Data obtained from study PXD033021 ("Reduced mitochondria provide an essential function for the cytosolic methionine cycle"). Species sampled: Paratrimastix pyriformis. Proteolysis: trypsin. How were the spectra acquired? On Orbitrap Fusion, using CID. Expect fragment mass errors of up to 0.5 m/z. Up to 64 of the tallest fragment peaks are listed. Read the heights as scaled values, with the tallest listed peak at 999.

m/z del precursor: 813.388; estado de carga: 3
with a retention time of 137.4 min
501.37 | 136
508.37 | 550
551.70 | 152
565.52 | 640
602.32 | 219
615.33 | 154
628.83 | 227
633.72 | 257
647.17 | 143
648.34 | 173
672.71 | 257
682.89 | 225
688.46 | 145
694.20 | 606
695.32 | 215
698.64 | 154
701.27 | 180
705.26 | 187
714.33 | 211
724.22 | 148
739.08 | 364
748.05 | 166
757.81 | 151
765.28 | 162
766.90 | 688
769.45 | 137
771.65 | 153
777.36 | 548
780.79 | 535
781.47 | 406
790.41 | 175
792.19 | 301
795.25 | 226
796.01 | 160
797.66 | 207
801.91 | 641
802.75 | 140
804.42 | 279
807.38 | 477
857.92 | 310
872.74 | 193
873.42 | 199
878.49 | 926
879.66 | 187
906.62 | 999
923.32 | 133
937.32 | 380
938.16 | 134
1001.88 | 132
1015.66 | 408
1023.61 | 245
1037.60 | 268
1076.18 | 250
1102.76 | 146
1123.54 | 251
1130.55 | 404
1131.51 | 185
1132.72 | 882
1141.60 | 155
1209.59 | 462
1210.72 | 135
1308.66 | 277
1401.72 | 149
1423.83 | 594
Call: [+229.1629]-GLTFEEMGDVDHALEQFDR - near certain, 99%
Modified residues: a TMT 6/10/11-plex tag on the N-terminus
Elemental formula: C103[13C]4H161N26[15N]O36S
Bonds covered: 15 of 18
Protein: Peptidase c14 caspase catalytic subunit p20 (PAPYR_9199, A0ABQ8U8X9)
Measured neutral mass: 2437.142 Da
Peak identities:
501.37  b3
508.37  y8++
565.52  y4 or y9++
615.33  y10++
648.34  b4
672.71  y11++
694.20  y5
695.32  y5 iso1
701.27  y12++
766.90  y13++
777.36  b5
780.79  b12++
790.41  y6-NH3
807.38  y6
873.42  b14++
878.49  y7
879.66  y7 iso1
906.62  b6
937.32  b15++
1001.88  b16++
1015.66  y8
1037.60  b7
1123.54  b18-H2O++
1130.55  y9
1131.51  y9 iso1
1132.72  b18++
1209.59  b9
1210.72  b9 iso1
1308.66  b10
1401.72  y12
1423.83  b11